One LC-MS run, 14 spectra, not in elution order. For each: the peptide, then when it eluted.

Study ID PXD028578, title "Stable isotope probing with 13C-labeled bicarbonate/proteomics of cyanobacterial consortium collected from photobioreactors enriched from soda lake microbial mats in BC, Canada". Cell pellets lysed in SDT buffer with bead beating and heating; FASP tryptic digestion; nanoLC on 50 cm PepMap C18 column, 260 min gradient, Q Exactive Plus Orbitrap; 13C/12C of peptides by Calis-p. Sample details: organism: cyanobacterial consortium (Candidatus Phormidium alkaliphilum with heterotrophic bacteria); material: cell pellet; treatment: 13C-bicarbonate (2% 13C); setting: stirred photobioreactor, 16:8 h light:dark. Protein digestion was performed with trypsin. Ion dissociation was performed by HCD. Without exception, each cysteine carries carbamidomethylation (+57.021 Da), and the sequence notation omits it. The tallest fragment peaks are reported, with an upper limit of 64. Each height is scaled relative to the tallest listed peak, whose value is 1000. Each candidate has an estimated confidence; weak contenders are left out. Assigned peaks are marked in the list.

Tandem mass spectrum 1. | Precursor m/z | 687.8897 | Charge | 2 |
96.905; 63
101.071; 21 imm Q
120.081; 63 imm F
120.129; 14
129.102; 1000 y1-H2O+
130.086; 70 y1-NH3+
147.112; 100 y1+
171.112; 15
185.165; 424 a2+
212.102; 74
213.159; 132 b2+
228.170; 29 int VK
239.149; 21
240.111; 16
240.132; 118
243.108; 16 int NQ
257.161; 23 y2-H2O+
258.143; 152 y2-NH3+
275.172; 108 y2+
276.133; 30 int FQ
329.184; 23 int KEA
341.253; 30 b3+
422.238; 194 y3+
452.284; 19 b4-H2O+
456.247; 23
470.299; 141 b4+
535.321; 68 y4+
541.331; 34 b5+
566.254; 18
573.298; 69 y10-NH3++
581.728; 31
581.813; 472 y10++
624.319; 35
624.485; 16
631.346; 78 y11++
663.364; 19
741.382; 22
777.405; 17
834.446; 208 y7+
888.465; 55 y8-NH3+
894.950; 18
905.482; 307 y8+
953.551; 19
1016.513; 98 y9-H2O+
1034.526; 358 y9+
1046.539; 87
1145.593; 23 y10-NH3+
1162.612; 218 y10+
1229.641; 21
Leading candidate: IVKEAGNQLFQK
Confidence in the match: very high, 99%
RT (min): 68.3

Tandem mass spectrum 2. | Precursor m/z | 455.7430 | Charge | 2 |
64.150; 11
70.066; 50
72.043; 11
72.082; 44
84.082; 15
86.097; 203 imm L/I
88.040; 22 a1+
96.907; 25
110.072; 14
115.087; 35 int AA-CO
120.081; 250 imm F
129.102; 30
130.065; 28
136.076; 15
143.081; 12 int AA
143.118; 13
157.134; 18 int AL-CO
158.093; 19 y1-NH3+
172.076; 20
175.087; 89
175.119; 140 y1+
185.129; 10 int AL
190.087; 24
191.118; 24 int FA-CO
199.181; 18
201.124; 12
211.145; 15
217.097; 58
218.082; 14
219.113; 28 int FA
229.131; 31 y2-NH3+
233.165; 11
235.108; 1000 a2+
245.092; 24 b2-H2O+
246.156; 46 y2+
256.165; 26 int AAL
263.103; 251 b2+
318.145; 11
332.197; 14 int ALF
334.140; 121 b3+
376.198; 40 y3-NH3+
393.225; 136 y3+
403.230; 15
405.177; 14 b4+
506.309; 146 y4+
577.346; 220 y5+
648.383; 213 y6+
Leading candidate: DFAALFAR
Confidence in the match: very high, 99%
RT (min): 160.1

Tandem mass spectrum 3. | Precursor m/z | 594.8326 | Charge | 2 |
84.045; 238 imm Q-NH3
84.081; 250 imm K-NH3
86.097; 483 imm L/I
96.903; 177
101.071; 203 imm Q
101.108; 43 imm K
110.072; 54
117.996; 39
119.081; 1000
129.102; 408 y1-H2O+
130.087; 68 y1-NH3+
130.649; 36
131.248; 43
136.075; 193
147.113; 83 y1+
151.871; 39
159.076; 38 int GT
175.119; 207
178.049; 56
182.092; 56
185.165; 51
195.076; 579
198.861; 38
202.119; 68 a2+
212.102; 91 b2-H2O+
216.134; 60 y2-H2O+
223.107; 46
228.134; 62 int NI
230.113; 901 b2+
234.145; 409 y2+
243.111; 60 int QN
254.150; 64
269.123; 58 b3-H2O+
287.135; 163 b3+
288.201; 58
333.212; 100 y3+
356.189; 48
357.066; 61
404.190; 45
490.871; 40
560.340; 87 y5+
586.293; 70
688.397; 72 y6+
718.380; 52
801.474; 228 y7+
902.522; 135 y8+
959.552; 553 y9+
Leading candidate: TQGTLQNIVSK
Confidence in the match: very high, 99%
RT (min): 79.6

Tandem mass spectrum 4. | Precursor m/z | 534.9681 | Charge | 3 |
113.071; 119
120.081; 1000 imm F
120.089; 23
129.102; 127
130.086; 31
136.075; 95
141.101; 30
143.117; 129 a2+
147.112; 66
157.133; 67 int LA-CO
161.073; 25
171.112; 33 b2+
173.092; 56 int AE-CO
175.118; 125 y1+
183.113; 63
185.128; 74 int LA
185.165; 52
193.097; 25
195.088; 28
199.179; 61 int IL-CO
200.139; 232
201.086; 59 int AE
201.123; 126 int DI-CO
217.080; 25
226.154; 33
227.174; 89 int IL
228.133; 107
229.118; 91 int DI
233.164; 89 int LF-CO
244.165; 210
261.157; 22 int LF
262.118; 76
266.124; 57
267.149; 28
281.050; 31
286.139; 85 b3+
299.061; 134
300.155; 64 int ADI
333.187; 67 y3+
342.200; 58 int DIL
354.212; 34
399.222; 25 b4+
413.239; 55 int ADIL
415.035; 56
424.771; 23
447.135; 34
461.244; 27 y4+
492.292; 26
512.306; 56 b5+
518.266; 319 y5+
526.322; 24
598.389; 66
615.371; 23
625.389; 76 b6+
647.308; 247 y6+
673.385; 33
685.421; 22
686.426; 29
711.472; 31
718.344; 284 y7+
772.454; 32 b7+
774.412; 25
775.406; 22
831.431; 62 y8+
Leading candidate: VADILLFLAEGQGTR
Confidence in the match: very high, 99%
RT (min): 207.0

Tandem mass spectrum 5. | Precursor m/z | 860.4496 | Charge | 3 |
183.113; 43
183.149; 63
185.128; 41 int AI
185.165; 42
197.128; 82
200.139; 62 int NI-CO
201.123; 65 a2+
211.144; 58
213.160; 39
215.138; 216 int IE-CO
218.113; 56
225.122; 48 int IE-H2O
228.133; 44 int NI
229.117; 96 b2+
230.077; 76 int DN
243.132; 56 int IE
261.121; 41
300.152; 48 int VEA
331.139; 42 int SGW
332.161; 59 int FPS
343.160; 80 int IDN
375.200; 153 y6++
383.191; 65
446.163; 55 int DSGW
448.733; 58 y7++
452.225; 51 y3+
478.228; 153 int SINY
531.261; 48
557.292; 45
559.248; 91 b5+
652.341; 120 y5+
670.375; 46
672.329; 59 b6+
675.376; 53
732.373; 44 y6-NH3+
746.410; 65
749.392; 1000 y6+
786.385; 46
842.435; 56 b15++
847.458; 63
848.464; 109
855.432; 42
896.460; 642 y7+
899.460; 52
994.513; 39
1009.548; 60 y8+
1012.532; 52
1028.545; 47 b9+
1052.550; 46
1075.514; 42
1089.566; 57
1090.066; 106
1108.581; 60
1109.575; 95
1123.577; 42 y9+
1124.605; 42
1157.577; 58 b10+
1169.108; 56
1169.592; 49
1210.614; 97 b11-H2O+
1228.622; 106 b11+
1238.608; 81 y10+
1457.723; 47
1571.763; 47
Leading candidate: IDSGWIEKVEAIDNIFPSINYR
Confidence in the match: high, 90%
RT (min): 222.5

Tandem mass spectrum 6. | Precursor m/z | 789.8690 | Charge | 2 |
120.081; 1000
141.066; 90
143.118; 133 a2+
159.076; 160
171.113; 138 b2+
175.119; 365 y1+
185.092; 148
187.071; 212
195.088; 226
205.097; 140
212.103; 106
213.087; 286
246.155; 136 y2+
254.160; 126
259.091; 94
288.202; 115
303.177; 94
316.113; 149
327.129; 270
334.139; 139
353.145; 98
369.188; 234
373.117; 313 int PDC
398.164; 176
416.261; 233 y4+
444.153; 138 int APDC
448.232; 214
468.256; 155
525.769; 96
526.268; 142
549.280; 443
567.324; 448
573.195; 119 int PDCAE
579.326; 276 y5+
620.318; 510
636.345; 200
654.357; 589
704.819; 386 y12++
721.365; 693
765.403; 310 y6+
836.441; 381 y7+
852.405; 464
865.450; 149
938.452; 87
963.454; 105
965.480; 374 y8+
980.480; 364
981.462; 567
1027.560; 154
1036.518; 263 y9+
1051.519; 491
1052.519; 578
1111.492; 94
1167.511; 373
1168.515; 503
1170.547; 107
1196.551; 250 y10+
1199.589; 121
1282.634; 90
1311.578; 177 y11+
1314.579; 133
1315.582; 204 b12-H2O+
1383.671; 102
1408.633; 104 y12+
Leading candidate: VAPDCAEAWYGIAR
Confidence in the match: very high, 99%
Looks chimeric with: RPDVVSPGGNAFGEEMTATCLR (3+, m/z 788.71): b2+ 254.160, y2+ 288.202, b3+ 369.188, y3+ 448.232, b4+ 468.256, y4+ 549.280, b5+ 567.324, y5+ 620.318, b6+ 654.357, y6+ 721.365, y7+ 852.405, b9+ 865.450, y10+ 1167.511, y11+ 1314.579, b14+ 1383.671
RT (min): 133.6

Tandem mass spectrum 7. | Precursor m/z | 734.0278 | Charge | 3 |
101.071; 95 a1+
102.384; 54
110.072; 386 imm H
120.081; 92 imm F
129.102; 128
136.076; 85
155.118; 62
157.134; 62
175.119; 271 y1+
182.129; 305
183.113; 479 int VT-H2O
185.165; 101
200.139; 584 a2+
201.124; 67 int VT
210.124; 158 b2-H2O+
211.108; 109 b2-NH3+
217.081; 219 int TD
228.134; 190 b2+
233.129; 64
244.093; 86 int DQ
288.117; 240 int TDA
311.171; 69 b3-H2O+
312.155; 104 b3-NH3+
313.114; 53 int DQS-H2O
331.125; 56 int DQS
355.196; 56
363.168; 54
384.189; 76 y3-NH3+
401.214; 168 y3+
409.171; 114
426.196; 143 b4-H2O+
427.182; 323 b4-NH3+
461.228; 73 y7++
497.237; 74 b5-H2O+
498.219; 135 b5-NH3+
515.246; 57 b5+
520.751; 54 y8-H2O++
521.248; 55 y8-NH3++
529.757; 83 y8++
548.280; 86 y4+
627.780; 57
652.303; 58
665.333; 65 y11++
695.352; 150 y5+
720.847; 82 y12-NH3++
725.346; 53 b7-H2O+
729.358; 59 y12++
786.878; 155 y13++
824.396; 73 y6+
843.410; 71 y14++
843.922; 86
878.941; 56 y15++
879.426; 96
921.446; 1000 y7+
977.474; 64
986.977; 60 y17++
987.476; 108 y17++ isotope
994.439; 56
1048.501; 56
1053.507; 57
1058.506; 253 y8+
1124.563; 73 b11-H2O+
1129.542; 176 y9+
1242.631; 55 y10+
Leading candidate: QVTDAIDQSLAHPEFFPER
Confidence in the match: very high, 99%
RT (min): 155.2

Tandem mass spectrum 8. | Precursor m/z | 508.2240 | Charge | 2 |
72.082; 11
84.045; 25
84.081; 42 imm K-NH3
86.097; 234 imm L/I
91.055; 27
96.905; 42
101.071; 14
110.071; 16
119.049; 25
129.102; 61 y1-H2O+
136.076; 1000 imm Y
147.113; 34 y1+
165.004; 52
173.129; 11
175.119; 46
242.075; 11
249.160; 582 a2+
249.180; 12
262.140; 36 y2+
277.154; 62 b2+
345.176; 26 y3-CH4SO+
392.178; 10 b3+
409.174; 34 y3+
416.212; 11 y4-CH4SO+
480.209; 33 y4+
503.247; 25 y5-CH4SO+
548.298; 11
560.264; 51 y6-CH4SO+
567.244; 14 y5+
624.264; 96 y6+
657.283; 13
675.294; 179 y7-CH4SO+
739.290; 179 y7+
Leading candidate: YLDGSAM(ox)DK
Confidence in the match: very high, 99%
RT (min): 48.3

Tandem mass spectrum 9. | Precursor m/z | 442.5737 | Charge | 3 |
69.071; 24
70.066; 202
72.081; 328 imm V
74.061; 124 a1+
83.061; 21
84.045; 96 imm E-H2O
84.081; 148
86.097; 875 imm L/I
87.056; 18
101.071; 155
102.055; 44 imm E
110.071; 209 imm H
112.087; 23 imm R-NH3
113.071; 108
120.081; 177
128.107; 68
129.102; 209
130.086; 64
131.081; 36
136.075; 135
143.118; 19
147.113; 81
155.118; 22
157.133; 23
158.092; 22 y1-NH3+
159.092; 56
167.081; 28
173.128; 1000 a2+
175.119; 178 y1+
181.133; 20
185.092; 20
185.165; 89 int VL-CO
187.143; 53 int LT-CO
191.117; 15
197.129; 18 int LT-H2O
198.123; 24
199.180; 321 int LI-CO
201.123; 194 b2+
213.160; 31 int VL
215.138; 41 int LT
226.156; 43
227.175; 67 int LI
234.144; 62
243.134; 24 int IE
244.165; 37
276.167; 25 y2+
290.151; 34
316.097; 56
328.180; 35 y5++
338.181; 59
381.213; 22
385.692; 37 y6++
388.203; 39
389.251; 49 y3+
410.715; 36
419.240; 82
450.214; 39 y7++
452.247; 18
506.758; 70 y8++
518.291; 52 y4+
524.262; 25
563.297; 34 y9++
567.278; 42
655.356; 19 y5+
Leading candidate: TVLIEDHELTR
Confidence in the match: very high, 99%
RT (min): 84.7

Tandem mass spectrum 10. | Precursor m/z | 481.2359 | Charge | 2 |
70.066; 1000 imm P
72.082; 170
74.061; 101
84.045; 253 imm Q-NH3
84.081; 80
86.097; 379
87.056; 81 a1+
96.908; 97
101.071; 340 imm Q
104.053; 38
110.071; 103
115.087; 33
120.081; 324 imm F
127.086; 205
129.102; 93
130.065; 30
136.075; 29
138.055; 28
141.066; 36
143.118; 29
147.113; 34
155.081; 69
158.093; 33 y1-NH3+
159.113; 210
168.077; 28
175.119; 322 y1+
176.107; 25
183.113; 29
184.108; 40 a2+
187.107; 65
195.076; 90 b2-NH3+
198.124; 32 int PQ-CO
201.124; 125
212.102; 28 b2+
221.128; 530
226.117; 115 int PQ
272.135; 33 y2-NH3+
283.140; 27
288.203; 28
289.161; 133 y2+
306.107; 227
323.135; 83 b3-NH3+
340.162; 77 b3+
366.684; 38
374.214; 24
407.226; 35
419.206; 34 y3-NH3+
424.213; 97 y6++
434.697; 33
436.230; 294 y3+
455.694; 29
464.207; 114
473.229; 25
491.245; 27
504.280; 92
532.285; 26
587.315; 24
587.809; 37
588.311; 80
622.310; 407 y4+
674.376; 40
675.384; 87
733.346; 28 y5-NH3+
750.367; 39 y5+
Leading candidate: NPQWFNR
Confidence in the match: very high, 99%
RT (min): 82.9

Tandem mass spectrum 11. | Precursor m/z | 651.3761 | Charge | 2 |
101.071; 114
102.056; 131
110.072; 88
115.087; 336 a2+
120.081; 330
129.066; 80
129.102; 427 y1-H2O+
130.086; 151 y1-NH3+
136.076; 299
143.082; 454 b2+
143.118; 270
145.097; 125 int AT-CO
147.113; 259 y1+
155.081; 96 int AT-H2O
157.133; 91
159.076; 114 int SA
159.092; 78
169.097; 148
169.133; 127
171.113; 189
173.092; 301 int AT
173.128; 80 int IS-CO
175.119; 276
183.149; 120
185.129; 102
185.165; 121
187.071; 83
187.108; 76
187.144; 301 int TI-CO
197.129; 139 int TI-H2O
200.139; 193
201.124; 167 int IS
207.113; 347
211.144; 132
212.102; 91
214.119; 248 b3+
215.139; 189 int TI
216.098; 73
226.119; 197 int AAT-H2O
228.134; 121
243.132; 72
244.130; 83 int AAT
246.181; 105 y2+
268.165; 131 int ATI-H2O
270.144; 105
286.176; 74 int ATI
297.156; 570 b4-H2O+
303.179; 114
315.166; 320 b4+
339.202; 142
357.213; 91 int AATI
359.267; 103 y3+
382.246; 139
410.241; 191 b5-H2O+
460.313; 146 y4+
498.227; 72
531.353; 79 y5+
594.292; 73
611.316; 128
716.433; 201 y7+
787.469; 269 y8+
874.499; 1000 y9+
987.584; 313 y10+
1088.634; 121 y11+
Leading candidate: AAATISANAATIVK
Confidence in the match: very high, 99%
RT (min): 165.7

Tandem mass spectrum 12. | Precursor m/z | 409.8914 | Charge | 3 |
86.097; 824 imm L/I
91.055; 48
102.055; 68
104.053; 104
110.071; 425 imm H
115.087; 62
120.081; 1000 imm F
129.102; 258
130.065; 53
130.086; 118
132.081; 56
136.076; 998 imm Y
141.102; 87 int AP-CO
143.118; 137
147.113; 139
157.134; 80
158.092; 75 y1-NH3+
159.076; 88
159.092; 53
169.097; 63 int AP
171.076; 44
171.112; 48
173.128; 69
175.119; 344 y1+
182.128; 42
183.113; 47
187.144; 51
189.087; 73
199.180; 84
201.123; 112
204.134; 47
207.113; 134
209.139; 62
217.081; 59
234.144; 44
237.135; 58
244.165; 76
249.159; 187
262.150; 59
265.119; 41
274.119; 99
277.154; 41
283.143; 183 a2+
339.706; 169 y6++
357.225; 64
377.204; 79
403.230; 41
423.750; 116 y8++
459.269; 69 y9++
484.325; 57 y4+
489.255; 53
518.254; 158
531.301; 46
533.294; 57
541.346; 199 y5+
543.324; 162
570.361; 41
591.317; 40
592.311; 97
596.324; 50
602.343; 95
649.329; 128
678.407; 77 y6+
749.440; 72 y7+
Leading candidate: FYAPAHGPIVR
Confidence in the match: very high, 99%
RT (min): 79.3

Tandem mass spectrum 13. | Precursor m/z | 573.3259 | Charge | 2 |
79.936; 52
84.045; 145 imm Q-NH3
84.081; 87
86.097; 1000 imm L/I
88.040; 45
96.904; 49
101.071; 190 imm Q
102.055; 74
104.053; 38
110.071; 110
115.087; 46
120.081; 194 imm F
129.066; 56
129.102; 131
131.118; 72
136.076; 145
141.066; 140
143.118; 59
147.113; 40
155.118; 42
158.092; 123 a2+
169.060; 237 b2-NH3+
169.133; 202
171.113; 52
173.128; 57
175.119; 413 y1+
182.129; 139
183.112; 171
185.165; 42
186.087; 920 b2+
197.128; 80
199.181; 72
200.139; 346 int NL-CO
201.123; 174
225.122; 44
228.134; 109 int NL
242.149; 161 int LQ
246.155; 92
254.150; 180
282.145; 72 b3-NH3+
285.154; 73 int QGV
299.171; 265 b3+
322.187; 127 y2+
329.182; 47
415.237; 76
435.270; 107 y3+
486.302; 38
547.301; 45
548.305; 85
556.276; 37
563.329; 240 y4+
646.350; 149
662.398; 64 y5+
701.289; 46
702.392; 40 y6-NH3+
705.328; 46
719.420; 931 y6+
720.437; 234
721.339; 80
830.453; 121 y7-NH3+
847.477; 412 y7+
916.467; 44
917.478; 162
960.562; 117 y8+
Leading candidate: ANLQGVQLFR
Confidence in the match: very high, 99%
RT (min): 121.8

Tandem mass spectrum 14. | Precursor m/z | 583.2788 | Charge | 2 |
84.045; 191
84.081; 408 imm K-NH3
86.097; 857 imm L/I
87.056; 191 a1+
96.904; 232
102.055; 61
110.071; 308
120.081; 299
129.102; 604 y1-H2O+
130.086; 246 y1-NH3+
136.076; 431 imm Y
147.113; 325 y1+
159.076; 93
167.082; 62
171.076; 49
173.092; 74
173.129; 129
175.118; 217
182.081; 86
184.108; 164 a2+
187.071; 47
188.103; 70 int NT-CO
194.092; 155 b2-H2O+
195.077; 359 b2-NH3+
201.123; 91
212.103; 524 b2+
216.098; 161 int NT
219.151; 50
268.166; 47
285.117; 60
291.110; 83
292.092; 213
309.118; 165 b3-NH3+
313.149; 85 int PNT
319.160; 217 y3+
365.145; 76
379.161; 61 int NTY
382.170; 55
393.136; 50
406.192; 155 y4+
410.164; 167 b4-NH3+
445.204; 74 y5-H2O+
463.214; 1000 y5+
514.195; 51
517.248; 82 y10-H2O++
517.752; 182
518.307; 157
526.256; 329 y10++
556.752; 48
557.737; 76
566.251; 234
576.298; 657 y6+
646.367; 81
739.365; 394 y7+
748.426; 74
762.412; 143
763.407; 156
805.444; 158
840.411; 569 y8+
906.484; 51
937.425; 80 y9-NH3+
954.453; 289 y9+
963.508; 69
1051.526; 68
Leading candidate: NPNTYLGSGDK
Confidence in the match: very high, 99%
RT (min): 55.1